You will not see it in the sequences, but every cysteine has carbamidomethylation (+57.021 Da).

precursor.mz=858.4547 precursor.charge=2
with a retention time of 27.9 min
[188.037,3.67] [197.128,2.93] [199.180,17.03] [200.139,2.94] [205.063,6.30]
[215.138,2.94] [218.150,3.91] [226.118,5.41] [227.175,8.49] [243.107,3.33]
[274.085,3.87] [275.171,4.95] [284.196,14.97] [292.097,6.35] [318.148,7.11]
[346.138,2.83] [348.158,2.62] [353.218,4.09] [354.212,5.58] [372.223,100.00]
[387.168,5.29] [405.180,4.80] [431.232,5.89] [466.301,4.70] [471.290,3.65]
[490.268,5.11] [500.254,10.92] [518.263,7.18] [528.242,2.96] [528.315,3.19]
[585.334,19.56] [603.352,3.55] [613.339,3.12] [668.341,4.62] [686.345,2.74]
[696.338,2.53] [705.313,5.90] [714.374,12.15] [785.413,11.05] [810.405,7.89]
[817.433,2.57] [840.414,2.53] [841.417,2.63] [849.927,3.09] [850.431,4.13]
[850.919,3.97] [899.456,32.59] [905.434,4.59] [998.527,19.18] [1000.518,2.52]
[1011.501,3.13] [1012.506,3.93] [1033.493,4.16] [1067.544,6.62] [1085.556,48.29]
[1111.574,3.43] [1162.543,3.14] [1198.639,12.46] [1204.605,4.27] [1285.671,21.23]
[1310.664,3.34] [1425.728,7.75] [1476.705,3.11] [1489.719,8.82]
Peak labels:
218.150	y2 +AK
275.171	y3 +G
372.223	y4 +P
471.290	y5 +V
528.315	y6 +G
585.334	y7 +G
714.374	y8 +E
785.413	y9 +A
899.456	y10 +N
998.527	y11 +V
1085.556	y12 +S
1198.639	y13 +L
1285.671	y14 +S
1489.719	y16 +GM[+15.9949]
227.175	b2 +IL
284.196	b3 +G
431.232	b4 +M[+15.9949]
518.263	b5 +S
200.139	y2-H2O
354.212	y4-H2O
1067.544	y12-H2O
1425.728	y16-CH4SO
500.254	b5-H2O
613.339	b6-H2O
199.180	a2
490.268	a5
197.128	int(VP)
205.063	int(GM[+15.9949])
226.118	int(PGA)
274.085	int(GM[+15.9949]S-H2O)
292.097	int(GM[+15.9949]S)
318.148	int(LGM[+15.9949])
348.158	int(M[+15.9949]SL)
405.180	int(LGM[+15.9949]S)
Candidate: ILGM[+15.9949]SLSVNAEGGVPGAK
How sure: high
Calculated monoisotopic mass: 1714.8924 Da
Precursor mass error: +1.4 ppm
Intensity explained: 80%
Cleavages seen: 15 of 17
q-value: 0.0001
Precursor neutral mass: 1714.895 Da
Residues whose order the peaks leave open: A17-K18

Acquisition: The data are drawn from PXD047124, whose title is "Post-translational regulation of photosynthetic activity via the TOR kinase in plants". Taxonomy: Nicotiana benthamiana. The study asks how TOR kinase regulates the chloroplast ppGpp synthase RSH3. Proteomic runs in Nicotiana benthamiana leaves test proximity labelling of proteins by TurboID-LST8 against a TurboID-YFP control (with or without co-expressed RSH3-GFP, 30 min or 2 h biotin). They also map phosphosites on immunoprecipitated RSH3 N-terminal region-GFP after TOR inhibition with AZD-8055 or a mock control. Experimental condition: material: leaf; treatment: biotin labelling; extract: streptavidin enrichment of biotinylated proteins. Proteolytic enzyme: trypsin. The instrument in this experiment was Q Exactive; ions were fragmented by HCD.